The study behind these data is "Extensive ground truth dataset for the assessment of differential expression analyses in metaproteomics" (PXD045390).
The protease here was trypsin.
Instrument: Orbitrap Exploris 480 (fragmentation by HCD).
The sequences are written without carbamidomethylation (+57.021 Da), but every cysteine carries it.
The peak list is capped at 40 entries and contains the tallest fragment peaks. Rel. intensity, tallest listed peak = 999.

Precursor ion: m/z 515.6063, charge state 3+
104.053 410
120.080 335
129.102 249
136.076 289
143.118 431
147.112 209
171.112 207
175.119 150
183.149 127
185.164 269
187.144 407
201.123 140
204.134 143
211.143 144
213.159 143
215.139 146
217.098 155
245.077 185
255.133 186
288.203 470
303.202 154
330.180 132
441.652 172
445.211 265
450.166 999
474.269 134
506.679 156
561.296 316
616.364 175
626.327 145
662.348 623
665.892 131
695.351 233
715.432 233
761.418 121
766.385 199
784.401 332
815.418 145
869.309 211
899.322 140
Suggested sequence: HFLDLSAVTSADLR (confidence 0.99)
Modifications: none | Formula: C68H109N19O22 | Monoisotopic mass: 1543.7995 Da | Bonds covered: 7 of 13 | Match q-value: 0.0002
Fragment annotation:
662.348  y6
288.203  y2
120.080  imm(F)
784.401  b7
561.296  y5
695.351  b6-18
766.385  b7-18
175.119  y1
815.418  y8-17
626.327  b5
474.269  y4
761.418  y7